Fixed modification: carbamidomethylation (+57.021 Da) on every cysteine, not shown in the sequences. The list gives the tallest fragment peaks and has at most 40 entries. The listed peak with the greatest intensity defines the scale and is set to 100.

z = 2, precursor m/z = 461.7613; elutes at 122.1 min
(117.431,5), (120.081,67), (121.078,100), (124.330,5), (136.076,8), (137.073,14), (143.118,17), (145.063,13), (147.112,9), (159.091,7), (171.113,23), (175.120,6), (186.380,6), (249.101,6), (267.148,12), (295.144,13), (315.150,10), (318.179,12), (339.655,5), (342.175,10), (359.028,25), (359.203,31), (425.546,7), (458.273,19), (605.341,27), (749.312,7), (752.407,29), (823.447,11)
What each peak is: 120.081 Imm-F, 359.203 y(3), 752.407 y(6), 605.341 y(5), 171.113 b(2), 458.273 y(4), 143.118 a(2), 295.144 int(FF), 267.148 int(FF-CO), 318.179 b(3), 823.447 y(7), 342.175 y(3)-NH3, 175.120 y(1)
Peptide matches: {"VAFFVPSR": "confident"}
Mods: none
Molecular formula: C45H67N11O10
Error: +0.9 ppm
Bonds covered: 6 of 7
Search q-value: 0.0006
Species: Physcomitrium patens
Residues whose order the peaks leave open: P6-S7

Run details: Species sampled: Physcomitrium patens. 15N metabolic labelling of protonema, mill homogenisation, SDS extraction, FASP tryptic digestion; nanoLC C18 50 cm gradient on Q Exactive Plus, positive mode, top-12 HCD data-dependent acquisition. Recorded for this sample: material: protonema; treatment: low light; mixed genotypes: wild type background (plastid roGFP2 sensor line) and gr1 knockout. Peptides were generated by digestion with trypsin. Ion dissociation was performed by HCD.